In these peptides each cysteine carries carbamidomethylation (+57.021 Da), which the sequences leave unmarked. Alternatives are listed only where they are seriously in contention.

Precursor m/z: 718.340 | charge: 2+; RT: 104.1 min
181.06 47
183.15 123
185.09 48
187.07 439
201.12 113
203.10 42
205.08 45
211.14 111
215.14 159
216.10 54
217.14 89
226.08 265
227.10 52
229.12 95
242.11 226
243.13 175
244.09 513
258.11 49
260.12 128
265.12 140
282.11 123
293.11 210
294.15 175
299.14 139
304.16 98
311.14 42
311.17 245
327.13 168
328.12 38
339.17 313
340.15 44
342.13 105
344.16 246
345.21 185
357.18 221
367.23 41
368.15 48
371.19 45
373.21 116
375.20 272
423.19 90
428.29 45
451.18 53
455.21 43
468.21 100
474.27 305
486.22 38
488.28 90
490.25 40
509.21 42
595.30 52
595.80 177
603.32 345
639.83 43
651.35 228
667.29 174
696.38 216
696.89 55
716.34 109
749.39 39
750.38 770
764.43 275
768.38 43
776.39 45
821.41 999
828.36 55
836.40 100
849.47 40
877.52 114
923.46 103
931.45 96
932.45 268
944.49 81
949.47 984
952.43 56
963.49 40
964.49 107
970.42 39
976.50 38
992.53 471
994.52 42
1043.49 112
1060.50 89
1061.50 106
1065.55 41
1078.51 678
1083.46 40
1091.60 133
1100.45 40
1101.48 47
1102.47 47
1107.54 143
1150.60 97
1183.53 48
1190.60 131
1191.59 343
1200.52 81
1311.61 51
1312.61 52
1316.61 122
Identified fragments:
304.16 y2 +ER
375.20 y3 +A
474.27 y4 +V
603.32 y5 +E
750.38 y6 +F
821.41 y7 +A
949.47 y8 +Q
1078.51 y9 +E
1191.59 y10 +L
244.09 b2 +EN
357.18 b3 +L
486.22 b4 +E
1060.50 b9
931.45 y8-H2O
932.45 y8-NH3
226.08 b2-H2O
339.17 b3-H2O
340.15 b3-NH3
468.21 b4-H2O
216.10 a2
201.12 int(EV-CO)
215.14 int(LE-CO)
229.12 int(EV)
243.13 int(LE)
258.11 int(EQ)
371.19 int(LEQ)
1061.50 b9 iso1
Candidate sequences:
1. ENLEQAFEVAER picked at isotope +1 (0.90)
Theoretical neutral mass: 1433.6787 Da | Cleavages seen: 9 of 11 | Species: Homo sapiens | Neutral mass: 1434.665 Da (M+1 peak) | Order taken from the database: E1-N2, E11-R12

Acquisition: Organism: Homo sapiens. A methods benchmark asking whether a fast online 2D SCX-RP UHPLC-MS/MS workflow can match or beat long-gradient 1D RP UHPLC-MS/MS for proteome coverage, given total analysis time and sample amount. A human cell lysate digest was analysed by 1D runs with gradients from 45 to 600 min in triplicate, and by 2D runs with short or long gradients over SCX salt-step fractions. Sample conditions: run type: fraction series; material: cell lysate tryptic digest; method: 2D SCX-RP UHPLC-MS/MS, long gradients; fraction: SCX 10 mM salt step. Cleaved with trypsin. Ions fragmented via HCD.